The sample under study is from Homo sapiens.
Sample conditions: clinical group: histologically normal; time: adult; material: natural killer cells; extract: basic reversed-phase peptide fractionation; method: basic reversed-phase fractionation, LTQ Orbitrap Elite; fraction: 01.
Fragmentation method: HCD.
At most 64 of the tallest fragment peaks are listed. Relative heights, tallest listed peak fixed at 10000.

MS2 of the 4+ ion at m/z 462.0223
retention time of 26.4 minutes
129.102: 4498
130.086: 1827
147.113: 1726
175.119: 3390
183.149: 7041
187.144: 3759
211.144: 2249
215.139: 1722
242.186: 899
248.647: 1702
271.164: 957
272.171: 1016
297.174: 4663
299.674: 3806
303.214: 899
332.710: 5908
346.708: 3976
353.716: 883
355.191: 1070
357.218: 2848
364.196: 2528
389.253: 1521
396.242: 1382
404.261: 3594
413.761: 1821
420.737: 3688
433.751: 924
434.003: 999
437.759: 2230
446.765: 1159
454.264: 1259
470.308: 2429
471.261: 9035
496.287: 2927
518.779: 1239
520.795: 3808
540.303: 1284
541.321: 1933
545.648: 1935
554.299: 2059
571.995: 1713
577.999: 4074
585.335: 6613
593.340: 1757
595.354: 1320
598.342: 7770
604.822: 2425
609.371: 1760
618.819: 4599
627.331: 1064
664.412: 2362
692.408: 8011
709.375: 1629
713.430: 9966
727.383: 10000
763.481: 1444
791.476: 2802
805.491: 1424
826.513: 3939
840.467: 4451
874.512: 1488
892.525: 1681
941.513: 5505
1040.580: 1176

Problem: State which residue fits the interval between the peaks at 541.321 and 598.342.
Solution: The spacing comes out at 57.021. That corresponds to glycine (G), residue mass 57.021.

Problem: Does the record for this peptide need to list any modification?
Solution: No, none.

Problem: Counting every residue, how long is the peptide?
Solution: 16 residues long.

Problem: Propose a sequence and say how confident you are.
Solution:
1) LPLREPVVTLEGHTKR, 0.99

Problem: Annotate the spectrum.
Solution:
- y1, 175.119
- a2, 183.149
- internal TL-CO, 187.144
- b2, 211.144
- internal TL, 215.139
- y4(2+), 271.164
- y5(2+), 299.674
- y2, 303.214
- b6(2+), 353.716
- y6-H2O(2+), 355.191
- y6(2+), 364.196
- y3, 404.261
- y7(2+), 420.737
- y15(4+), 433.751
- y15(4+) 13C, 434.003
- y8(2+), 471.261
- internal PLRE, 496.287
- y9(2+), 520.795
- y4, 541.321
- y14(3+), 545.648
- y15(3+), 577.999
- internal PLREP, 593.340
- y5, 598.342
- b5, 609.371
- internal PLREPV, 692.408
- y6-H2O, 709.375
- y6, 727.383
- b7, 805.491
- y7, 840.467
- y8, 941.513
- y9, 1040.580